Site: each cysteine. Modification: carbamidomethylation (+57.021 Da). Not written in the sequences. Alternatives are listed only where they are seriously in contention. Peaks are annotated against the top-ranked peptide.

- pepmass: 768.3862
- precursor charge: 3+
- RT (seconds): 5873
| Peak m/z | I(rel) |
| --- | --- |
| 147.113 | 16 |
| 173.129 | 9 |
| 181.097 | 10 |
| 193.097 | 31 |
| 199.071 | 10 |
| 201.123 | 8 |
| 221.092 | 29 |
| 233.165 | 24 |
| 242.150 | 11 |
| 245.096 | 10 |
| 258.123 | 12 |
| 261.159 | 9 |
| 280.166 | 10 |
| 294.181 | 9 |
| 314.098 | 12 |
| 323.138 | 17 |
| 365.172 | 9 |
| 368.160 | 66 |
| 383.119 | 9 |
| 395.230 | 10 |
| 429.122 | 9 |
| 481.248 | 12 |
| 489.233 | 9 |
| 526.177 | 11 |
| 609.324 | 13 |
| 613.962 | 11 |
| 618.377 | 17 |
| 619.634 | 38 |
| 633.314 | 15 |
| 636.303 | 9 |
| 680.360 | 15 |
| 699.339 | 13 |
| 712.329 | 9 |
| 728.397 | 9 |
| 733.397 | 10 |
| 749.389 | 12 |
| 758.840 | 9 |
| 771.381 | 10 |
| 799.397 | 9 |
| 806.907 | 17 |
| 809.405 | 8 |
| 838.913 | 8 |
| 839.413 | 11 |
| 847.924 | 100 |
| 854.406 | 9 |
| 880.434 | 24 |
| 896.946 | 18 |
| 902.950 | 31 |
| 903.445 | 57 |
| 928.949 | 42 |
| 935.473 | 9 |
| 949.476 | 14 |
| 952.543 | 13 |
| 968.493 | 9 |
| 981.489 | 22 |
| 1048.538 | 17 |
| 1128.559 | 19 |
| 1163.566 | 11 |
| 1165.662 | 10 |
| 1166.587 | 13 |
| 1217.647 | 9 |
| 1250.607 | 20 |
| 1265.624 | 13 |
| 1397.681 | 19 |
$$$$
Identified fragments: 147.113 = y1; 618.377 = y5; 733.397 = y6; 949.476 = y8; 1048.538 = y9; 1163.566 = y10; 1250.607 = y11; 1397.681 = y12; 699.339 = y12^2; 799.397 = y14^2; 847.924 = y15^2; 968.493 = y17^2; 221.092 = b2; 368.160 = b3; 481.248 = b4; 201.123 = y2-NH3; 838.913 = y15-H2O^2; 839.413 = y15-NH3^2; 902.950 = y16-H2O^2; 903.445 = y16-NH3^2; 193.097 = a2; 233.165 = internal FI-CO; 242.150 = internal IQ; 261.159 = internal FI
Top hit: GYFIQPTVFSDVTDDMRIAK (0.99)
Modified residues: none; Chemical formula: C104H159N25O32S; Mass error: +2.8 ppm; Cleavages seen: 13 of 19; Protein match: Aldehyde dehydrogenase 1A1 (ALDH1A1, P48644); Order taken from the database: G1-Y2, T7-V8, T13-D14, M16-A19
Probable co-eluting peptide: ESDDPM[Oxidation]AYIHFTAEGEVTFK, 3+, precursor 768.34. Ions: 294.181 = y2; 395.230 = y3; 680.360 = y6; 809.405 = y7; 880.434 = y8; 981.489 = y9; 1128.559 = y10

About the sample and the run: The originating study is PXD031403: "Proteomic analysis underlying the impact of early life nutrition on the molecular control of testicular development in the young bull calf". The sample was taken from Bos taurus. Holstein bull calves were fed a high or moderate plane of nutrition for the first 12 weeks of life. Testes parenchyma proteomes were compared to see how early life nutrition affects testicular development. Recorded for this sample: material: testes parenchyma. Proteolytic enzyme: trypsin. Instrument used: Q Exactive. Fragmentation used: HCD.